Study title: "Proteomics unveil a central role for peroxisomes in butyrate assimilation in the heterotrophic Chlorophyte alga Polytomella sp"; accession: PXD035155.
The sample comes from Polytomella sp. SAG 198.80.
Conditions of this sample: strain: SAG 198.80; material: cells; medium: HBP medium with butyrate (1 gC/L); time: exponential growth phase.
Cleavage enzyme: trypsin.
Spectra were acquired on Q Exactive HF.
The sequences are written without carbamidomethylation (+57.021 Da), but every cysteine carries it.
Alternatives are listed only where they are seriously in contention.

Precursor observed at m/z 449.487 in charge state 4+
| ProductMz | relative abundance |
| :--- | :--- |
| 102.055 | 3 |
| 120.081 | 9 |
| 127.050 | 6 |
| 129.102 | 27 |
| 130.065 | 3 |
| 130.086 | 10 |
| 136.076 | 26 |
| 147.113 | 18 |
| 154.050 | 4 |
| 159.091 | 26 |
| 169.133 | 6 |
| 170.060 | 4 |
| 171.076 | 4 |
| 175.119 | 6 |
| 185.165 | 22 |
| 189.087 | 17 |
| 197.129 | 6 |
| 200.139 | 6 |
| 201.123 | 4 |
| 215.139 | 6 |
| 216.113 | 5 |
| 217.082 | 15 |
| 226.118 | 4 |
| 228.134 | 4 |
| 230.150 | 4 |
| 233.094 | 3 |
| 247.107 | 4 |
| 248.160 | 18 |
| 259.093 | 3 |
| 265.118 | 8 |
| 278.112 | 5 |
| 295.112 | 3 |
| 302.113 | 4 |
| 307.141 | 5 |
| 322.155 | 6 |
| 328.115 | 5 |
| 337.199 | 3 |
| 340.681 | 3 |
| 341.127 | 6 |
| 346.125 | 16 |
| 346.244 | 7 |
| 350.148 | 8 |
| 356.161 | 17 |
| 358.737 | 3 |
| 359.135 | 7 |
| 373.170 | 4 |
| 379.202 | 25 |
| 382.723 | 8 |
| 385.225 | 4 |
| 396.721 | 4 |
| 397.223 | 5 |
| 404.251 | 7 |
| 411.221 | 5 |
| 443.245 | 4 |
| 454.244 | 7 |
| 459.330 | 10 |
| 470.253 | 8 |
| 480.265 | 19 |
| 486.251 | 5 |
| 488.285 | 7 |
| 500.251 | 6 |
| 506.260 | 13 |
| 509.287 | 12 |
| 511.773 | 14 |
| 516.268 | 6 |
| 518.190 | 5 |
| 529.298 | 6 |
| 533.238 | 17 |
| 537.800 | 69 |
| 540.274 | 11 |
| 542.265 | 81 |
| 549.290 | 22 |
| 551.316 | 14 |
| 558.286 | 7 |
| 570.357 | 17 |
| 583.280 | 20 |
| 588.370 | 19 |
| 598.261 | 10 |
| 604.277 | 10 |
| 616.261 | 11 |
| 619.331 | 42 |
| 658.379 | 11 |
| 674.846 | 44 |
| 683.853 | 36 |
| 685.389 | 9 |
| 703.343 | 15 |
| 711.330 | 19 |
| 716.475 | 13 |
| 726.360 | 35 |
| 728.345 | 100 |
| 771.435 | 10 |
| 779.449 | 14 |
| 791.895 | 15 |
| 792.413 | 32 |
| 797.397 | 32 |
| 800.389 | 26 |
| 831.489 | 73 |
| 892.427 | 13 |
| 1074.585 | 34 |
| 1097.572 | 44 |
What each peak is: 102.055: imm(E) | 129.102: y1-H2O | 130.086: y1-NH3 | 136.076: imm(Y) | 147.113: y1 | 159.091: imm(W) | 185.165: a2 | 328.115: int. SEE-H2O | 346.125: int. SEE | 346.244: y3 | 358.737: y6²⁺ | 359.135: int. GWD | 373.170: int. DKE | 411.221: b4-H2O | 459.330: y4 | 486.251: int. DKEI | 509.287: y8²⁺ | 537.800: y9²⁺ | 540.274: b5-H2O | 558.286: b5 | 570.357: y5-H2O | 588.370: y5 | 604.277: b10²⁺ | 619.331: y10²⁺ | 674.846: y11-H2O²⁺ | 683.853: y11²⁺ | 703.343: b6-H2O | 716.475: y6 | 791.895: y13²⁺ | 831.489: y7 | 1074.585: y9
Call: VLSEEYGWDKEIAKK (confidence 99%)
Modified residues: none; Chemical formula: C82H127N19O26; Bonds covered: 11 of 14; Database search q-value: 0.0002; Protein match: Elongation factor Tu, chloroplastic (PPAR00522_LOCUS3207, A0A6U0UDS7); Precursor neutral mass: 1793.919 Da